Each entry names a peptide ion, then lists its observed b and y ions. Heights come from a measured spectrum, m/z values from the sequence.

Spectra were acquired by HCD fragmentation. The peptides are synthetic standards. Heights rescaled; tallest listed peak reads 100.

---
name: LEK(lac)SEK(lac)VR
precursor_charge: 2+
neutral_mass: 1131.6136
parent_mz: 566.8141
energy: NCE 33
Mz: [175.119, 243.134, 274.187, 302.177, 330.166, 345.693, 443.250, 445.751, 474.303, 510.272, 530.282, 603.346, 690.378, 890.494, 1019.537]
abundance: [20, 15, 8, 1, 6, 1, 10, 16, 14, 1, 1, 24, 100, 80, 26]
annotation: ["y(1)+", "b(2)+", "y(2)+", "y(4)++", "b(5)++", "y(5)++", "b(3)+", "y(6)++", "y(3)+", "y(7)++", "b(4)+", "y(4)+", "y(5)+", "y(6)+", "y(7)+"]

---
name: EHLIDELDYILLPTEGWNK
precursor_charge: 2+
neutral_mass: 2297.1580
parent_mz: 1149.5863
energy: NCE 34
Mz: [147.113, 261.156, 267.109, 380.193, 504.257, 608.304, 633.299, 737.346, 831.400, 944.484, 965.457, 1019.512, 1057.568, 1128.521, 1241.605, 1805.896]
abundance: [8, 16, 80, 73, 25, 18, 15, 14, 100, 24, 19, 18, 9, 28, 18, 12]
annotation: ["y(1)+", "y(2)+", "b(2)+", "b(3)+", "y(4)+", "b(5)+", "y(5)+", "b(6)+", "y(7)+", "y(8)+", "b(8)+", "b(17)++", "y(9)+", "b(9)+", "b(10)+", "y(15)+"]

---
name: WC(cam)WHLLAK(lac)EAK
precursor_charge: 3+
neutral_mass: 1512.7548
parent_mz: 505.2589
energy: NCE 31
Mz: [147.113, 174.100, 218.150, 274.158, 309.676, 335.631, 422.761, 491.290, 547.309, 584.330, 618.346, 648.813, 684.332, 731.430, 844.514, 981.573, 1167.577]
abundance: [92, 2, 84, 2, 8, 5, 2, 55, 38, 12, 100, 3, 12, 93, 47, 17, 3]
annotation: ["y(1)+", "y(3)++", "y(2)+", "y(4)++", "y(5)++", "b(4)++", "y(7)++", "y(8)++", "y(4)+", "y(9)++", "y(5)+", "b(9)++", "b(10)++", "y(6)+", "y(7)+", "y(8)+", "b(8)+"]

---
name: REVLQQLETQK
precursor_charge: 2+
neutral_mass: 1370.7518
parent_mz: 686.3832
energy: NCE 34
Mz: [147.113, 275.171, 286.151, 313.685, 376.219, 377.714, 385.219, 434.256, 498.303, 505.262, 626.362, 754.421, 867.505, 874.463, 996.547, 1097.595, 1225.654]
abundance: [100, 18, 13, 9, 46, 14, 8, 17, 22, 13, 35, 47, 35, 10, 81, 24, 18]
annotation: ["y(1)+", "y(2)+", "b(2)+", "b(5)++", "y(3)+", "b(6)++", "b(3)+", "b(7)++", "b(4)+", "y(4)+", "b(5)+", "b(6)+", "b(7)+", "y(7)+", "b(8)+", "b(9)+", "b(10)+"]

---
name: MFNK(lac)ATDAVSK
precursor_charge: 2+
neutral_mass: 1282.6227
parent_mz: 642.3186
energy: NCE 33
Mz: [147.113, 234.145, 279.116, 333.213, 393.159, 404.250, 446.243, 476.216, 503.264, 519.277, 576.798, 593.275, 620.325, 691.362, 891.478, 1005.521, 1152.589]
abundance: [29, 53, 32, 14, 14, 22, 8, 3, 6, 19, 5, 12, 54, 100, 41, 70, 17]
annotation: ["y(1)+", "y(2)+", "b(2)+", "y(3)+", "b(3)+", "y(4)+", "y(8)++", "b(8)++", "y(9)++", "y(5)+", "y(10)++", "b(4)+", "y(6)+", "y(7)+", "y(8)+", "y(9)+", "y(10)+"]

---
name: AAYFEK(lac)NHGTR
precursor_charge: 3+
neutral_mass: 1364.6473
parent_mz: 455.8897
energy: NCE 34
Mz: [143.081, 175.119, 235.627, 276.167, 306.145, 333.188, 392.707, 453.213, 457.228, 470.247, 530.762, 584.290, 612.294, 784.406, 896.415, 913.449, 1060.517]
abundance: [37, 75, 6, 16, 7, 67, 39, 7, 38, 54, 94, 91, 18, 74, 21, 100, 34]
annotation: ["b(2)+", "y(1)+", "y(4)++", "y(2)+", "b(3)+", "y(3)+", "y(6)++", "b(4)+", "y(7)++", "y(4)+", "y(8)++", "y(5)+", "y(9)++", "y(6)+", "b(7)+", "y(7)+", "y(8)+"]

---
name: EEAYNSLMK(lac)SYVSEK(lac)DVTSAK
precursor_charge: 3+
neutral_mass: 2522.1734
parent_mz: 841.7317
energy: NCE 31
Mz: [147.113, 218.150, 259.092, 305.182, 330.130, 406.230, 410.724, 475.245, 493.193, 505.298, 518.761, 569.758, 607.236, 613.274, 620.325, 693.343, 694.268, 807.352, 820.441, 858.922, 938.392, 949.484, 952.435, 1016.001, 1036.516, 1135.584, 1138.509, 1225.541, 1298.647, 1385.679, 1574.704, 1585.796, 1716.836]
abundance: [23, 9, 13, 24, 11, 33, 1, 5, 4, 15, 7, 4, 6, 6, 30, 1, 7, 10, 28, 1, 19, 31, 1, 4, 100, 38, 8, 7, 13, 18, 1, 3, 1]
annotation: ["y(1)+", "y(2)+", "b(2)+", "y(3)+", "b(3)+", "y(4)+", "y(7)++", "y(8)++", "b(4)+", "y(5)+", "y(9)++", "b(9)++", "b(5)+", "b(10)++", "y(6)+", "y(12)++", "b(6)+", "b(7)+", "y(7)+", "y(14)++", "b(8)+", "y(8)+", "b(15)++", "y(17)++", "y(9)+", "y(10)+", "b(9)+", "b(10)+", "y(11)+", "y(12)+", "b(13)+", "y(13)+", "y(14)+"]

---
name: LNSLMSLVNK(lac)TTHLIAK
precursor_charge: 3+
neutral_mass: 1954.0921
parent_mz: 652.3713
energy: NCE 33
Mz: [147.113, 218.150, 228.134, 315.166, 331.234, 444.318, 492.298, 549.319, 581.377, 598.854, 655.396, 682.425, 698.912, 764.432, 783.472, 820.974, 864.490, 869.482, 921.511, 983.588, 1097.631, 1196.700, 1309.784, 1396.816, 1527.856]
abundance: [28, 44, 70, 60, 17, 15, 4, 21, 18, 24, 13, 23, 34, 45, 38, 8, 17, 4, 8, 31, 100, 56, 18, 28, 12]
annotation: ["y(1)+", "y(2)+", "b(2)+", "b(3)+", "y(3)+", "y(4)+", "y(8)++", "y(9)++", "y(5)+", "y(10)++", "y(11)++", "y(6)+", "y(12)++", "y(13)++", "y(7)+", "y(14)++", "y(15)++", "b(15)++", "y(16)++", "y(8)+", "y(9)+", "y(10)+", "y(11)+", "y(12)+", "y(13)+"]

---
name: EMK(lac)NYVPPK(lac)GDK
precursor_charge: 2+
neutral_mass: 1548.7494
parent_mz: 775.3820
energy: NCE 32
Mz: [147.113, 261.090, 262.140, 319.161, 419.194, 461.206, 516.247, 519.277, 575.249, 616.330, 713.383, 738.313, 812.451, 837.381, 975.515, 1089.557, 1289.674, 1403.651]
abundance: [2, 1, 1, 6, 1, 10, 1, 3, 1, 10, 100, 3, 15, 1, 5, 9, 1, 1]
annotation: ["y(1)+", "b(2)+", "y(2)+", "y(3)+", "b(6)++", "b(3)+", "b(8)++", "y(4)+", "b(4)+", "y(5)+", "y(6)+", "b(5)+", "y(7)+", "b(6)+", "y(8)+", "y(9)+", "y(10)+", "b(11)+"]

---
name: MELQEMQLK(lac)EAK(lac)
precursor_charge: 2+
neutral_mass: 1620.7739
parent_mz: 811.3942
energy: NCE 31
Mz: [219.134, 261.090, 374.174, 419.214, 430.740, 496.260, 502.233, 602.291, 619.330, 624.811, 631.276, 681.353, 732.414, 762.316, 860.472, 890.375, 991.513, 1120.555, 1248.614, 1361.698, 1490.741]
abundance: [2, 100, 14, 33, 2, 1, 12, 1, 24, 3, 11, 1, 31, 2, 12, 2, 47, 23, 11, 6, 3]
annotation: ["y(1)+", "b(2)+", "b(3)+", "y(3)+", "y(6)++", "y(7)++", "b(4)+", "b(9)++", "y(4)+", "y(9)++", "b(5)+", "y(10)++", "y(5)+", "b(6)+", "y(6)+", "b(7)+", "y(7)+", "y(8)+", "y(9)+", "y(10)+", "y(11)+"]

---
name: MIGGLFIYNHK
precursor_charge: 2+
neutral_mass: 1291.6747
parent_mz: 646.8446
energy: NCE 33
Mz: [147.113, 245.132, 284.172, 302.153, 359.175, 398.215, 411.219, 472.259, 496.272, 524.782, 561.278, 581.324, 619.327, 674.362, 821.430, 934.515, 991.536, 1048.557, 1161.641]
abundance: [11, 20, 22, 4, 12, 21, 8, 3, 4, 7, 35, 3, 3, 26, 37, 7, 12, 100, 10]
annotation: ["y(1)+", "b(2)+", "y(2)+", "b(3)+", "b(4)+", "y(3)+", "y(6)++", "b(5)+", "y(8)++", "y(9)++", "y(4)+", "y(10)++", "b(6)+", "y(5)+", "y(6)+", "y(7)+", "y(8)+", "y(9)+", "y(10)+"]

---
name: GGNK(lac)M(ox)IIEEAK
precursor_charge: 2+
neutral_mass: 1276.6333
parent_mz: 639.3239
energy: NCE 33
Mz: [115.050, 147.113, 218.150, 347.193, 429.209, 476.235, 525.281, 589.319, 702.403, 849.439]
abundance: [12, 100, 88, 23, 25, 38, 22, 56, 54, 63]
annotation: ["b(2)+", "y(1)+", "y(2)+", "y(3)+", "b(4)+", "y(4)+", "y(8)++", "y(5)+", "y(6)+", "y(7)+"]

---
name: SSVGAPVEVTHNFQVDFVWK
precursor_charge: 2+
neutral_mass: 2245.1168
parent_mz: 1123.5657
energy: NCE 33
Mz: [147.113, 175.071, 274.140, 331.161, 333.192, 402.198, 432.261, 579.329, 598.320, 694.356, 727.357, 727.362, 921.483, 922.970, 958.489, 1036.534, 1064.537, 1068.551, 1178.580, 1182.594, 1319.653, 1420.701, 1453.707, 1519.769, 1648.812, 1667.802, 1844.933]
abundance: [23, 9, 7, 25, 100, 19, 13, 22, 7, 19, 14, 14, 7, 40, 9, 7, 6, 11, 7, 20, 24, 26, 10, 12, 8, 19, 20]
annotation: ["y(1)+", "b(2)+", "b(3)+", "b(4)+", "y(2)+", "b(5)+", "y(3)+", "y(4)+", "b(7)+", "y(5)+", "b(14)++", "b(8)+", "y(7)+", "y(15)++", "y(16)++", "y(18)++", "b(11)+", "y(8)+", "b(12)+", "y(9)+", "y(10)+", "y(11)+", "b(14)+", "y(12)+", "y(13)+", "b(16)+", "y(15)+"]

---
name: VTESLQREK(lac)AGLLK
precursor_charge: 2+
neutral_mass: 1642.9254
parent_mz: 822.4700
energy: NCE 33
Mz: [147.113, 201.123, 260.197, 330.166, 373.281, 417.198, 472.246, 501.340, 530.282, 830.498]
abundance: [100, 37, 62, 35, 49, 27, 28, 81, 23, 72]
annotation: ["y(1)+", "b(2)+", "y(2)+", "b(3)+", "y(3)+", "b(4)+", "b(8)++", "y(5)+", "b(5)+", "y(7)+"]